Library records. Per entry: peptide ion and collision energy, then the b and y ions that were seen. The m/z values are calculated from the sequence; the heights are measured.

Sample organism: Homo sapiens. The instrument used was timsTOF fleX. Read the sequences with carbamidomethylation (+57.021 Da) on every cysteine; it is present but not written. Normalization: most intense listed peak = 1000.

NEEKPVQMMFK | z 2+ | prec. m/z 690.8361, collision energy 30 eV
- mz 373.135 abund 1000 (b3)
- mz 684.321 abund 465 (y5)
- mz 1008.537 abund 435 (y8)
- mz 425.222 abund 347 (y3)
- mz 294.181 abund 341 (y2)
- mz 598.283 abund 318 (b5)
- mz 1137.579 abund 306 (y9)
- mz 244.093 abund 294 (b2)
- mz 880.442 abund 294 (y7)
- mz 1087.491 abund 229 (b9)
- mz 783.389 abund 224 (y6)
- mz 501.230 abund 53 (b4)

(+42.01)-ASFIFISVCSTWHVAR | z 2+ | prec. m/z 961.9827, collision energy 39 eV
- mz 1067.523 abund 1000 (b9)
- mz 1154.555 abund 667 (b10)
- mz 345.224 abund 653 (y3)
- mz 769.410 abund 626 (y6)
- mz 246.156 abund 520 (y2)
- mz 856.442 abund 320 (y7)

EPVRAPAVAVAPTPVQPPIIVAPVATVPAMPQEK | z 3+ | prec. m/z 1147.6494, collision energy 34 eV
- mz 792.449 abund 1000 (b16++)
- mz 501.267 abund 729 (y4)
- mz 800.397 abund 595 (y7)
- mz 891.505 abund 500 (b9)
- mz 1091.619 abund 385 (y21++)
- mz 1267.672 abund 385 (y12)
- mz 1185.699 abund 378 (b24++)
- mz 1087.638 abund 338 (b22++)
- mz 1259.711 abund 68 (b13)

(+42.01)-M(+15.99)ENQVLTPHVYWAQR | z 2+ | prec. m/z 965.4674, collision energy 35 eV
- mz 1056.537 abund 1000 (y8)
- mz 1108.509 abund 881 (b9)
- mz 433.139 abund 725 (b3)
- mz 561.197 abund 679 (b4)
- mz 660.266 abund 633 (b5)
- mz 723.357 abund 578 (y5)
- mz 1369.738 abund 459 (y11)
- mz 773.350 abund 404 (b6)
- mz 1207.578 abund 395 (b10)
- mz 874.398 abund 275 (b7)
- mz 1157.585 abund 211 (y9)

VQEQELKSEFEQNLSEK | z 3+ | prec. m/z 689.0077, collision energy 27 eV
- mz 790.894 abund 1000 (y13++)
- mz 919.444 abund 959 (y15++)
- mz 609.804 abund 890 (b10++)
- mz 590.314 abund 688 (y5)
- mz 983.474 abund 642 (y16++)
- mz 854.923 abund 607 (y14++)
- mz 727.362 abund 578 (b6)
- mz 718.373 abund 515 (y6)
- mz 276.155 abund 480 (y2)
- mz 357.177 abund 462 (b3)
- mz 669.830 abund 416 (y11++)
- mz 1071.532 abund 393 (b9)
- mz 726.372 abund 376 (y12++)
- mz 536.269 abund 353 (b9++)
- mz 847.416 abund 341 (y7)
- mz 851.918 abund 324 (b14++)
- mz 485.235 abund 289 (b4)
- mz 994.484 abund 277 (y8)
- mz 228.134 abund 225 (b2)
- mz 1123.527 abund 139 (y9)
- mz 855.457 abund 104 (b7)
- mz 614.278 abund 64 (b5)